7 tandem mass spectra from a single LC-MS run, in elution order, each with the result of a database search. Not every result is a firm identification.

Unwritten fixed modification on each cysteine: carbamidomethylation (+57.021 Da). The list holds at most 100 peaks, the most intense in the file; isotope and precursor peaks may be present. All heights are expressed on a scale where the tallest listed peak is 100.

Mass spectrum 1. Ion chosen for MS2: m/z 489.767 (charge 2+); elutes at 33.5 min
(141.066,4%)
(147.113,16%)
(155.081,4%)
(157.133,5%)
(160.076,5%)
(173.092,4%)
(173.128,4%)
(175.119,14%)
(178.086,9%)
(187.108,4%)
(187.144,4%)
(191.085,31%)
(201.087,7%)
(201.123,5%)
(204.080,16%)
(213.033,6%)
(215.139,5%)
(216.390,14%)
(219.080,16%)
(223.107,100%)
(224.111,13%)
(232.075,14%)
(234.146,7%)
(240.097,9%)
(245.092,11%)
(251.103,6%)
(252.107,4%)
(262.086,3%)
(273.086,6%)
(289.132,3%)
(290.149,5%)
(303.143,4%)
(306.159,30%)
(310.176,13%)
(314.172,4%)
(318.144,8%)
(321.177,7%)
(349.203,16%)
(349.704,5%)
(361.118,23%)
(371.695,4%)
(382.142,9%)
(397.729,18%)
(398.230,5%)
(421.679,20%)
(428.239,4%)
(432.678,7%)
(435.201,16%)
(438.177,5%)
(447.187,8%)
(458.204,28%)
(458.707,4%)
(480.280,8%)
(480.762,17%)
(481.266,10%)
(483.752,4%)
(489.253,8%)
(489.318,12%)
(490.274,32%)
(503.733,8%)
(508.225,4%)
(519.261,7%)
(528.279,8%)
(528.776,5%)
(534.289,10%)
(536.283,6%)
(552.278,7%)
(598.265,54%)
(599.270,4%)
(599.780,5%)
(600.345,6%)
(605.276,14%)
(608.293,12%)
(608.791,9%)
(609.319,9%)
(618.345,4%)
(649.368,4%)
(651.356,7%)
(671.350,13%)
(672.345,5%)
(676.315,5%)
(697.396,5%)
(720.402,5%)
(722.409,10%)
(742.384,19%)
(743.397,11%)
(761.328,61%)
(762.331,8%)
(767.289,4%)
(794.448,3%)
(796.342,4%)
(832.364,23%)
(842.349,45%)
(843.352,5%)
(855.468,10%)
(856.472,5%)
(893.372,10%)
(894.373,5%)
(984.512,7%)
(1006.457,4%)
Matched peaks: p-H2O++ at 480.762 | y1 at 147.113 | y2 at 310.176 | y6 at 722.409 | p-H2O++ 13C at 481.266 | y5 at 609.319 | b2-NH3 at 240.097 | y4 at 480.280 | b5-H2O at 552.278
Best candidate: QQLEAVYK
Posterior probability: 0.90
Likely also present: M(ox)AYYEMR (2+, m/z 490.20): y1 at 175.119 | b2 at 219.080 | y2 at 306.159 | b3 at 382.142 | y3 at 435.201 | y4 at 598.265 | y5 at 761.328 | y6 at 832.364

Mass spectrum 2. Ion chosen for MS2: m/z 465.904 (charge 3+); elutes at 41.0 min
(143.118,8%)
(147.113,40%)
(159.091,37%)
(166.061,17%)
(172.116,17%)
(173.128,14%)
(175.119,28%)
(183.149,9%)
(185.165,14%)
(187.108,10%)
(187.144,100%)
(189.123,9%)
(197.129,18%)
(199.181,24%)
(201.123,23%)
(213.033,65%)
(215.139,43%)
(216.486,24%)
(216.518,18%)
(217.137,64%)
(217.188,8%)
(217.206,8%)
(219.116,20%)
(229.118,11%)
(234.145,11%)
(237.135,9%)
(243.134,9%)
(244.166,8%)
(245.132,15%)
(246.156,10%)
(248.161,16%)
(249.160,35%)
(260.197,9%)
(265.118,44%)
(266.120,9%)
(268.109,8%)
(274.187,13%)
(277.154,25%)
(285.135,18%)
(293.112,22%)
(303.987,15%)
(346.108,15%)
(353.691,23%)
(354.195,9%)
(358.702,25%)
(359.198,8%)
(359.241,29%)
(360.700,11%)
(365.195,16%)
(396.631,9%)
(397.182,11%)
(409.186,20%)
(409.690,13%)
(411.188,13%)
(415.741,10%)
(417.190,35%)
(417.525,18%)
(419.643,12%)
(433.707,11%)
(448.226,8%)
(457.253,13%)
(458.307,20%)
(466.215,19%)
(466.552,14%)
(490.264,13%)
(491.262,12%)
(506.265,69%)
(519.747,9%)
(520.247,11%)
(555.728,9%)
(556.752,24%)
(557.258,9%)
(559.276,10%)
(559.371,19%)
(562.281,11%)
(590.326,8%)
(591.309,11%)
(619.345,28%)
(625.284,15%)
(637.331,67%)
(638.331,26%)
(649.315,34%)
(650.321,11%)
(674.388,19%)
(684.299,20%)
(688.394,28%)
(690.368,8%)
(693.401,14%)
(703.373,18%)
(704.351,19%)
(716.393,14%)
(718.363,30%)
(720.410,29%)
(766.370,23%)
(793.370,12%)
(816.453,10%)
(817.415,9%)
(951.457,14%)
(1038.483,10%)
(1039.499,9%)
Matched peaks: a2 at 217.137 | y1 at 147.113 | b2 at 245.132 | y9 at 951.457 | y2 at 234.145 | y10++ 13C at 520.247 | y10 at 1038.483 | y10++ at 519.747
Best candidate: MIISGTTSHFSSK
Posterior probability: 0.90

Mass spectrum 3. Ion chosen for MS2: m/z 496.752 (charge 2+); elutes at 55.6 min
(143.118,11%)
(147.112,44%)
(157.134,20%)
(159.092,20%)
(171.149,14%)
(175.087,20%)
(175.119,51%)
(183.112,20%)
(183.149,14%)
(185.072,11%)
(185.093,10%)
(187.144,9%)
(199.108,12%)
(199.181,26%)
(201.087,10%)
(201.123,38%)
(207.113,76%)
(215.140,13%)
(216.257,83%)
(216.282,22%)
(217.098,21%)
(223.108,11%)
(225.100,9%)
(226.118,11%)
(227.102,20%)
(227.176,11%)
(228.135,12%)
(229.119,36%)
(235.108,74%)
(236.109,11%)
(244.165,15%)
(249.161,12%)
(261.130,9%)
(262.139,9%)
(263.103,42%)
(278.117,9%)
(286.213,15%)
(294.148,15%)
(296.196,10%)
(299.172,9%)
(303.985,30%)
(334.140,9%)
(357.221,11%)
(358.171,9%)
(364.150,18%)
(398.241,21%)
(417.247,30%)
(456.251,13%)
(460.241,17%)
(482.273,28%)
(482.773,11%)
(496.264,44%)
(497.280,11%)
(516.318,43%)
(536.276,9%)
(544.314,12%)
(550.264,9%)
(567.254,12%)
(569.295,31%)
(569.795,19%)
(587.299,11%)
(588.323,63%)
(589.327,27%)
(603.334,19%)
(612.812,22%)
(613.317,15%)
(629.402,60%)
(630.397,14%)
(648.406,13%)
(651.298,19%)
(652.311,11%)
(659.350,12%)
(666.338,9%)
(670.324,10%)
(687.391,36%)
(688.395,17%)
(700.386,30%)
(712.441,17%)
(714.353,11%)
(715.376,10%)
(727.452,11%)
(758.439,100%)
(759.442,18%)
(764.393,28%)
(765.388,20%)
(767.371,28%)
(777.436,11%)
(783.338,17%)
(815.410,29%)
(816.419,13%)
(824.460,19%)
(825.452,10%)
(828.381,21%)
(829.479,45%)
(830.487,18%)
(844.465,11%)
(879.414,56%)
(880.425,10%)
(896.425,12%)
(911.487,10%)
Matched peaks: y7 at 879.414 | y1 at 147.112 | a2 at 201.123 | b2 at 229.119 | y6-CH4SO at 700.386 | y7-CH4SO at 815.410 | y6 at 764.393 | b7-H2O at 828.381 | y5 at 651.298 | y2 at 294.148 | y7-CH4SO 13C at 816.419 | y7 13C at 880.425 | y4 at 536.276
Best candidate: IDLDELM(ox)K
Posterior probability: 0.90

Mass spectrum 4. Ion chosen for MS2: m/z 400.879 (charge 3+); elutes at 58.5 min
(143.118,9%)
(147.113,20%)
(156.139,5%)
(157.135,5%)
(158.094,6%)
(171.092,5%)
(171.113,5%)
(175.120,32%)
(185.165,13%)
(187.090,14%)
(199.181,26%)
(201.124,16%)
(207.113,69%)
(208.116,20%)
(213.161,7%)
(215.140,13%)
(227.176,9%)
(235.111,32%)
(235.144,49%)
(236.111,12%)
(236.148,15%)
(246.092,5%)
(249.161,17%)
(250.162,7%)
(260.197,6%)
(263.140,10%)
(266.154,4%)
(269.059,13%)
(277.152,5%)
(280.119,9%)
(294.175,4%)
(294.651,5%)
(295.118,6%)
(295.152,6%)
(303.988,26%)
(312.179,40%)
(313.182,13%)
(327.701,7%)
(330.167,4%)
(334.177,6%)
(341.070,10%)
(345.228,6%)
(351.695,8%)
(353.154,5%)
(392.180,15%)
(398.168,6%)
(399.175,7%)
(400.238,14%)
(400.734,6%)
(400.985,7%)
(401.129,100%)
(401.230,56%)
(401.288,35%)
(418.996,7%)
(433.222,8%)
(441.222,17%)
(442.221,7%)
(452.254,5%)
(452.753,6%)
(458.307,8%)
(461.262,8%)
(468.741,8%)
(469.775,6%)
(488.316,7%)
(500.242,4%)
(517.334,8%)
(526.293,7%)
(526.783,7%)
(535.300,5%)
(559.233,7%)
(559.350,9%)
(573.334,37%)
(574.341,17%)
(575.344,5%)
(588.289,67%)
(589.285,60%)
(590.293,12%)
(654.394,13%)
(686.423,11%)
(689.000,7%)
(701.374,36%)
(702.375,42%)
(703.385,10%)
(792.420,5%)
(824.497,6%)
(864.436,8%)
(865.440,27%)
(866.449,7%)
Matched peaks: y1 at 147.113 | y6 at 654.394 | y9-NH3++ at 461.262 | y5 at 517.334 | y6++ at 327.701 | y10-H2O++ at 526.293 | y10-NH3++ at 526.783 | y8 at 824.497 | y2 at 260.197 | y9++ at 469.775 | y10++ at 535.300
Best candidate: MMNGLHSLGLK
Posterior probability: 0.90
Likely also present: VYAYIFEHR (3+, m/z 399.87): y1 at 175.120 | b2 at 263.140 | y2 at 312.179 | b3 at 334.177 | y3 at 441.222 | y4 at 588.289 | y5 at 701.374 | y6 at 864.436

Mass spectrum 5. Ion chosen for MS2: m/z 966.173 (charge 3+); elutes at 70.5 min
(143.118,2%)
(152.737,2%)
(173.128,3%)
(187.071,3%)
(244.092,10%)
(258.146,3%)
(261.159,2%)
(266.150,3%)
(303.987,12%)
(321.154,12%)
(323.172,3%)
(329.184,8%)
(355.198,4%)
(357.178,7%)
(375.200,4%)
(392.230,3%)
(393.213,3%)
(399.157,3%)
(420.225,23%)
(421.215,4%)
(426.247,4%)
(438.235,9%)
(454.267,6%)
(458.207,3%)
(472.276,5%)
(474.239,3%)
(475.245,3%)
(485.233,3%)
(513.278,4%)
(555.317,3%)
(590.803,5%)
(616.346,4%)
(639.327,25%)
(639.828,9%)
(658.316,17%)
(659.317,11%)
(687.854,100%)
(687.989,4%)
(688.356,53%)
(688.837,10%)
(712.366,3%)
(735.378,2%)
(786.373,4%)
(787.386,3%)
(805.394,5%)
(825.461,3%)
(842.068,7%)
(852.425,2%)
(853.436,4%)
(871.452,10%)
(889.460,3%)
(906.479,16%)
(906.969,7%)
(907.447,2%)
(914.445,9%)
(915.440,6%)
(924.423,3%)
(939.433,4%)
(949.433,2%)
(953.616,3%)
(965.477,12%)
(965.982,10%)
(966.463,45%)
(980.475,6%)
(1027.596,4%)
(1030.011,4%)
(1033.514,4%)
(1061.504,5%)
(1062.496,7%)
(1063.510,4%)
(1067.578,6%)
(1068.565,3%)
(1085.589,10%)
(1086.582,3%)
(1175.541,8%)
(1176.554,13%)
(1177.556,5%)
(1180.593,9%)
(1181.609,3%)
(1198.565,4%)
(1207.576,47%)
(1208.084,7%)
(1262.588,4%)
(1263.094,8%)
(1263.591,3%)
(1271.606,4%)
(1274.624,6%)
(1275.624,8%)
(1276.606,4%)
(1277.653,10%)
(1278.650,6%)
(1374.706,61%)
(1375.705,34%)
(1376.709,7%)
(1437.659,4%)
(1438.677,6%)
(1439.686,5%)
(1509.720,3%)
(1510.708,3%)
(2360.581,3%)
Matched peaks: y13++ at 687.854 | y13 at 1374.706 | y13++ 13C at 688.356 | y13 13C at 1375.705 | y12++ at 639.327 | y18++ at 906.479 | y12 at 1277.653 | b11 at 1085.589 | b9-H2O at 871.452 | y11 at 1180.593 | y12++ 13C at 639.828 | PGPSV internal at 438.235 | VTQ internal at 329.184 | y13 13C2 at 1376.709 | y12 13C at 1278.650 | b5-H2O at 454.267 | b11-H2O at 1067.578 | y11++ at 590.803 | b5 at 472.276 | b4-H2O at 355.198 | y5 at 513.278 | y4 at 426.247 | b11-NH3 at 1068.565 | y8 at 825.461 | b9 at 889.460 | y7 at 712.366 | b6-H2O at 555.317 | a2 at 143.118
Best candidate: AVTTVTQSTPVPGPSVPPPEELQASPGPR
Posterior probability: 0.90
Likely also present: DAGIQPEEVSYINAHATSTPLGDAAENK (3+, m/z 966.80): b2 at 187.071 | b3 at 244.092 | b4 at 357.178 | b5 at 485.233 | y13 at 1274.624

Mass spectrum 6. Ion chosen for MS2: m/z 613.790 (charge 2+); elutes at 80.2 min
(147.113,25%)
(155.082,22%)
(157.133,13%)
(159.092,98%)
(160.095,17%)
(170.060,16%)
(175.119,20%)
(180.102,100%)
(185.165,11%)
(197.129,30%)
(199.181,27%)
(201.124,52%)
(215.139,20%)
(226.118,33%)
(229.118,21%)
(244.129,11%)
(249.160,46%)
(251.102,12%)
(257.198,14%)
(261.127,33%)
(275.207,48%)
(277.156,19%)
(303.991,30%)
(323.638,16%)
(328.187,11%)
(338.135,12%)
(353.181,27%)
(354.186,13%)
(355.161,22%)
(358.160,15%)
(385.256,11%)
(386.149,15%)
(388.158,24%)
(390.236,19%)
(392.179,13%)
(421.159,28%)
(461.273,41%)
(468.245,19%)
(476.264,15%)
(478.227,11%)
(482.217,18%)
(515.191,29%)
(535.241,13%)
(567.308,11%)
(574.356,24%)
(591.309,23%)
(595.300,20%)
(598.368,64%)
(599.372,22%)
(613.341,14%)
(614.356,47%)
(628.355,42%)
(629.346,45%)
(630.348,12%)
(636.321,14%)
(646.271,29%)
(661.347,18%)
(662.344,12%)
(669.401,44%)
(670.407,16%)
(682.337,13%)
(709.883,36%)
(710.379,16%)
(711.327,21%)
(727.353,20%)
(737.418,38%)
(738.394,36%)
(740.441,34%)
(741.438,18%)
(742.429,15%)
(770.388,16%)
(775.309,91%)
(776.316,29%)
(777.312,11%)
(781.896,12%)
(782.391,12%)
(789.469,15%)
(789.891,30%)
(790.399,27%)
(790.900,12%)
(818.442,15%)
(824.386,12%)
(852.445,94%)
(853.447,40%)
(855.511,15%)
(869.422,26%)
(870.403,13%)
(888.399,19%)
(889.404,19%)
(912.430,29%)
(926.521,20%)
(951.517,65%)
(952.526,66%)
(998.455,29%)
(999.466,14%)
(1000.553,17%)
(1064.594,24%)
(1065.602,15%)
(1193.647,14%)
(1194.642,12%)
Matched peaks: a2 at 201.124 | y8 at 998.455 | y7 at 869.422 | y5 at 591.309 | b2 at 229.118 | y1 at 175.119 | b3 at 358.160 | y8 13C at 999.466 | y4 at 478.227
Best candidate: DIEMFLESSR
Posterior probability: 0.90
Likely also present: LM(ox)CPQEIVDYIADKK (3+, m/z 613.64): y1 at 147.113 | b2 at 261.127 | y2 at 275.207 | y3 at 390.236 | b3 at 421.159 | y4 at 461.273 | y5 at 574.356 | b5 at 646.271 | y6 at 737.418 | b6 at 775.309 | y7 at 852.445 | b7 at 888.399 | y8 at 951.517 | y9 at 1064.594 | y10 at 1193.647

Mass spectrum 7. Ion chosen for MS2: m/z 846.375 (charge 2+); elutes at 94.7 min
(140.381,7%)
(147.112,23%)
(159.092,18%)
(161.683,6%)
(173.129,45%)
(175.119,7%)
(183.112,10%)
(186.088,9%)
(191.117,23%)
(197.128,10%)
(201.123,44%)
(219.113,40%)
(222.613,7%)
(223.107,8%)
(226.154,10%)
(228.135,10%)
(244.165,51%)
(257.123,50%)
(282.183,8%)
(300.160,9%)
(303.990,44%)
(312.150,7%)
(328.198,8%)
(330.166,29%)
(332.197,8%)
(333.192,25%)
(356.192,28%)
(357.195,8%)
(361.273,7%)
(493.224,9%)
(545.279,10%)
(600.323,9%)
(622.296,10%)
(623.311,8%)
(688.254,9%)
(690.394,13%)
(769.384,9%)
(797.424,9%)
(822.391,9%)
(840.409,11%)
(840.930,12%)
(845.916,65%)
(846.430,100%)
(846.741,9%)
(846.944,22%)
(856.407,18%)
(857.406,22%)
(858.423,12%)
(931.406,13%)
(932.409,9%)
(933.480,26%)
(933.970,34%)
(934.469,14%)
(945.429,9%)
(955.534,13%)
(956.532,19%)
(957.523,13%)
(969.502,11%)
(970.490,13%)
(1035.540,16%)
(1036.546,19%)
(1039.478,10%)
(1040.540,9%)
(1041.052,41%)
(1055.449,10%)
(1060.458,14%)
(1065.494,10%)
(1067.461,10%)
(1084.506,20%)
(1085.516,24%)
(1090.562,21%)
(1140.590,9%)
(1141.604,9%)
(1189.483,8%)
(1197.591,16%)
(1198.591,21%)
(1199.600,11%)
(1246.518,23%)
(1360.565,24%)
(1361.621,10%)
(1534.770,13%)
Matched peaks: y2 at 244.165 | b2 at 219.113 | y11 at 1360.565 | y10 at 1246.518 | a2 at 191.117 | y1 at 147.112 | y8 at 1060.458 | y7 at 931.406 | y2-H2O at 226.154 | b9 at 1055.449 | y7 13C at 932.409 | b3 at 332.197 | y9 at 1189.483
Best candidate: FALNGEEFM(ox)MFDPK
Posterior probability: 0.55
Not ruled out: FALNGEEFMM(ox)FDPK (0.40)
The doubt is over which residue is modified.

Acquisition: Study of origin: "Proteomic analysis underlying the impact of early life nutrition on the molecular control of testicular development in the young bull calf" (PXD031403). Origin (species): Bos taurus. Conditions of this sample: material: testes parenchyma. Digestion was done with trypsin. Recorded with HCD fragmentation (instrument: Q Exactive).